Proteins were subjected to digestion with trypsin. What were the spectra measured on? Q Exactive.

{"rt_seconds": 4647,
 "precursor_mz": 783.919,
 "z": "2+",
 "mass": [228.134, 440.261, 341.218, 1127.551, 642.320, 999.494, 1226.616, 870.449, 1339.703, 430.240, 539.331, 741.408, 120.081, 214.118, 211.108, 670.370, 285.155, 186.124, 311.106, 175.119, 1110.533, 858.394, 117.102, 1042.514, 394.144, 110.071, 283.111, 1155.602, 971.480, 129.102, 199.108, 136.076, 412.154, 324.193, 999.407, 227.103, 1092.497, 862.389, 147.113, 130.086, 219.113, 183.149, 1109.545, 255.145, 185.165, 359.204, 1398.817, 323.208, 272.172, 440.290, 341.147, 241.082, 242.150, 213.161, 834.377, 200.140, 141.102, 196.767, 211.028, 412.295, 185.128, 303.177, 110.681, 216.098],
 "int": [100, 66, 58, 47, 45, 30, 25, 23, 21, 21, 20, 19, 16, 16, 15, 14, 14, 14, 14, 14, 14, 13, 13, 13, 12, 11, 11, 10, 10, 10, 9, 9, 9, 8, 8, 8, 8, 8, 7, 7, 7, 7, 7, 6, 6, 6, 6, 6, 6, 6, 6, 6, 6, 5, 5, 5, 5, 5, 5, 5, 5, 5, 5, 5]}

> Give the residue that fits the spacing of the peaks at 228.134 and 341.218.
Gap 113.084: leucine or isoleucine (L/I), residue mass 113.084.

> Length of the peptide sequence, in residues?
The peptide is 14 residues long.

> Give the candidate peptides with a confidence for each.
VQLVQEEAMVPAPR, confident

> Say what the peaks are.
y1 (175.119), y2 (272.172), y4 (440.261), y5 (539.331), y6 (670.370), y7 (741.408), y8 (870.449), y9 (999.494), y10 (1127.551), y11 (1226.616), y12 (1339.703), b2 (228.134), b3 (341.218), b4 (440.290), y2-NH3 (255.145), b2-NH3 (211.108), b3-H2O (323.208), b3-NH3 (324.193), a2 (200.140), int LV-CO (185.165), int LV (213.161), int QL (242.150)

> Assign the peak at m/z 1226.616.
Assignment for m/z 1226.616: y11, i.e. the last 11 residues (VQEEAMVPAPR), charge 1+.

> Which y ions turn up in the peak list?
y1, y2, y4, y5, y6, y7, y8, y9, y10, y11 and y12.

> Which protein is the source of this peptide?
Methionine adenosyltransferase 2 subunit beta (mat2b, A0A8C4F535), residues 17 to 30.

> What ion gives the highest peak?
m/z 228.134 corresponds to b2, i.e. the first 2 residues (VQ), charge 1+.